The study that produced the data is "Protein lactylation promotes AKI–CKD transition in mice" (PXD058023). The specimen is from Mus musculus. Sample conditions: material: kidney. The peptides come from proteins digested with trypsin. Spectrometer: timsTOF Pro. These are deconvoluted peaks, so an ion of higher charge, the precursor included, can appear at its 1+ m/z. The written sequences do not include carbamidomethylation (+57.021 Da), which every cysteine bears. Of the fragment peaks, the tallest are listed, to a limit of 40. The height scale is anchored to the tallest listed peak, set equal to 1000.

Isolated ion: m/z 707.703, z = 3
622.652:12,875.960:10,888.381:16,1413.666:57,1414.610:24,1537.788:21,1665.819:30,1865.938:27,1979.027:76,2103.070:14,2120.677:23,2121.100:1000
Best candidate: AAITVEHLAIK[hydroxyisobutyryl]CHWTER
Match confidence: very low
Measured neutral mass: 2120.087 Da
Annotation:
- 888.381: y6
- 1665.819: y12
- 1865.938: y14
- 622.652: y14³⁺
- 1979.027: y15
- 2121.100: parent